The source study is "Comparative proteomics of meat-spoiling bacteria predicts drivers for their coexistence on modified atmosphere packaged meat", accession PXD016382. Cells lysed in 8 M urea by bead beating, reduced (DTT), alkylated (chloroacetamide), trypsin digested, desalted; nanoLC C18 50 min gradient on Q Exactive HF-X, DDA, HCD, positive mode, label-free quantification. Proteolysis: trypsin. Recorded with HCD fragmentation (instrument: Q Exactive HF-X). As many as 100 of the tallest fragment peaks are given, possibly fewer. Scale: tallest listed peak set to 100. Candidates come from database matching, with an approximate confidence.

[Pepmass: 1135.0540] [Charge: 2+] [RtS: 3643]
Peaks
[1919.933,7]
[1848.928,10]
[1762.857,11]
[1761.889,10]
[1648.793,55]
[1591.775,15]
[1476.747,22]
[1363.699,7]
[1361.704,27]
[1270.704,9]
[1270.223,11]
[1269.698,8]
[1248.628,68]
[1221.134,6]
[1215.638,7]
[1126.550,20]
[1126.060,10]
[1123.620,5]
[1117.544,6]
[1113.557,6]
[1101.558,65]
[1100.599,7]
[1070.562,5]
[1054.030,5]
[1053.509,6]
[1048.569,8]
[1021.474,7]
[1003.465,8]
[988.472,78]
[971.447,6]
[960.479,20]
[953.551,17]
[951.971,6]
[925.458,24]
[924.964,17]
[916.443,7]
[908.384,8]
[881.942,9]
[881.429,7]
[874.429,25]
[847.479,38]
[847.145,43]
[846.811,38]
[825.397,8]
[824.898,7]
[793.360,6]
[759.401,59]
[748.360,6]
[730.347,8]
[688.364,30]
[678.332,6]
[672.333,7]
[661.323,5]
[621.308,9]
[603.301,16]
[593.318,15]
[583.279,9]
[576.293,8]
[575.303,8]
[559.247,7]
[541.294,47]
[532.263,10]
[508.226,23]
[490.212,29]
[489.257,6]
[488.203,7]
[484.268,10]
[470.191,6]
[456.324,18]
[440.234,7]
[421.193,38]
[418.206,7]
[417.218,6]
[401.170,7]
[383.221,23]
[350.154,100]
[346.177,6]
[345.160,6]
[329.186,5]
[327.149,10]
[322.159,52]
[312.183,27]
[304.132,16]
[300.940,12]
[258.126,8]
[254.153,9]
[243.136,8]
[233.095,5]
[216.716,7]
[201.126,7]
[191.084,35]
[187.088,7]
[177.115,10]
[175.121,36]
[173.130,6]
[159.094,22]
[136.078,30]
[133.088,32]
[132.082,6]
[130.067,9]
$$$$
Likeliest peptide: YWASLGDDLFINDAFGTAHR, almost certain, 99%
Mods: none; Chemical formula: C104H145N27O31; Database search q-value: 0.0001; Order taken from the database: none
Labelled peaks: 136.078: Y immonium | 159.094: W immonium | 173.130: int SL-28 | 175.121: y1 | 201.126: int SL | 258.126: int WA | 312.183: y2 | 322.159: a2 | 327.149: int WAS-18 | 329.186: int ASLG | 345.160: int WAS | 350.154: b2 | 383.221: y3 | 401.170: int LGDD | 421.193: b3 | 484.268: y4 | 490.212: b4-18 | 508.226: b4 | 541.294: y5 | 593.318: a5 | 603.301: b5-18 | 621.308: b5 | 678.332: b6 | 688.364: y6 | 759.401: y7 | 793.360: b7 | 824.898: y15^2 | 825.397: y15^2+i | 874.429: y8 | 908.384: b8 | 916.443: y17-17^2 | 924.964: y17^2 | 925.458: y17^2+i | 951.971: y18-17^2 | 960.479: y18^2 | 971.447: y9-17 | 988.472: y9 | 1003.465: b9-18 | 1021.474: b9 | 1053.509: y19^2 | 1101.558: y10 | 1126.060: precursor-18^2 | 1126.550: precursor-17^2 | 1248.628: y11 | 1361.704: y12 | 1476.747: y13 | 1591.775: y14 | 1648.793: y15 | 1761.889: y16 | 1848.928: y17 | 1919.933: y18